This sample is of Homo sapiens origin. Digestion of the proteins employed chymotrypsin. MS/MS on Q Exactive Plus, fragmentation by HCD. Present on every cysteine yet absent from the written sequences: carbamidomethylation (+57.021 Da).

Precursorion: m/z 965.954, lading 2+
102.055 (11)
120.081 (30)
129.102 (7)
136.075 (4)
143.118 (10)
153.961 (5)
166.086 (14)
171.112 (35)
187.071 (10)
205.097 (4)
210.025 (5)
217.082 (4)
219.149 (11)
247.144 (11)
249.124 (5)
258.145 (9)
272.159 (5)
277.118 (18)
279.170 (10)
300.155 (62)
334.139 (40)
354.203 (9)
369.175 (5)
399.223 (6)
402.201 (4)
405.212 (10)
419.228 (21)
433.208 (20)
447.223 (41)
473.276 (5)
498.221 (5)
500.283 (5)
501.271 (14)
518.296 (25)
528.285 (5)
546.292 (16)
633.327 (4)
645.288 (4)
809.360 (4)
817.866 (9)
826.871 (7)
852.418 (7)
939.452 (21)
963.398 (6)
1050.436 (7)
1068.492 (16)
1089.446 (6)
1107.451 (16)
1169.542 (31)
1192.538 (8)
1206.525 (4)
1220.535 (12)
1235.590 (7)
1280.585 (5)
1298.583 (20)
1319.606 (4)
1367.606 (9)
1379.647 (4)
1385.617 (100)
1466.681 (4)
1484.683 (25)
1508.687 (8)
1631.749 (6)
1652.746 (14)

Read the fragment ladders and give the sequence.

For precursor m/z 965.954 and charge 2+: neutral mass 1929.893 Da.

Reading from the C-terminal end, the y series starts at water plus a proton (19.018):
y1 166.086: +147.068 = F
y2 279.170: +113.084 = L/I
y? 852.418: +573.248 = a gap of unknown composition
y? 939.452: +87.034 = S
y? 1068.492: +129.040 = E
y? 1169.542: +101.050 = T
y? 1298.583: +129.041 = E
y? 1385.617: +87.034 = S
y? 1484.683: +99.066 = V
y? 1631.749: +147.066 = F
Step from the final y ion to the whole peptide (MH+): 299.15 = a gap (could be L/I + W, in either order)

Reading from the N-terminal end, the b series starts at a proton (1.007):
b2 171.112: +170.105 = a gap (could be A + V, or G + L/I, in either order)
b3 300.155: +129.043 = E
b4 447.223: +147.068 = F
b5 546.292: +99.069 = V
b6 633.327: +87.035 = S
b? 1235.590: +602.263 = a gap of unknown composition
b? 1379.647: +144.057 = a gap (could be G + S, in either order)
b? 1508.687: +129.040 = E
b? 1652.746: +144.059 = a gap (could be G + S, in either order)
Between the last b ion and the whole peptide (MH+ - H2O): 260.14 = a gap (could be F + L/I, in either order)

b 1235.590 plus y 852.418 differs from the neutral mass plus two protons by 156.10 = R

Combined: <170.105>EFVSETESR<144.057>E<144.059>LF. These steps give only the mass of each gap. L is written for L/I.

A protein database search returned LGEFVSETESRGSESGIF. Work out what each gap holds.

170.105 Da is LG, whose residues add up to 170.106.
144.057 Da is GS, whose residues add up to 144.053.
144.059 Da is SG, whose residues add up to 144.053.
Peptide mass: 1929.896 Da (calculated).

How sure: 0.99
Ions assigned:
  102.055 imm. E
  120.081 imm. F
  143.118 a2
  166.086 y1
  171.112 b2
  187.071 int GE
  217.082 int SE
  219.149 int FV-CO
  247.144 int FV
  249.124 int EF-CO
  258.145 int SGI
  272.159 a3
  277.118 int EF
  279.170 y2
  300.155 b3
  334.139 int GEF
  405.212 y4-H2O
  419.228 a4
  433.208 int GEFV
  447.223 b4
  518.296 a5
  528.285 b5-H2O
  546.292 b5
  633.327 b6
  817.866 b16-H2O++
  826.871 b16++
  852.418 y8
  939.452 y9
  1068.492 y10
  1169.542 y11
  1235.590 b11
  1298.583 y12
  1367.606 y13-H2O
  1379.647 b13
  1385.617 y13
  1466.681 y14-H2O
  1484.683 y14
  1508.687 b14
  1631.749 y15
  1652.746 b16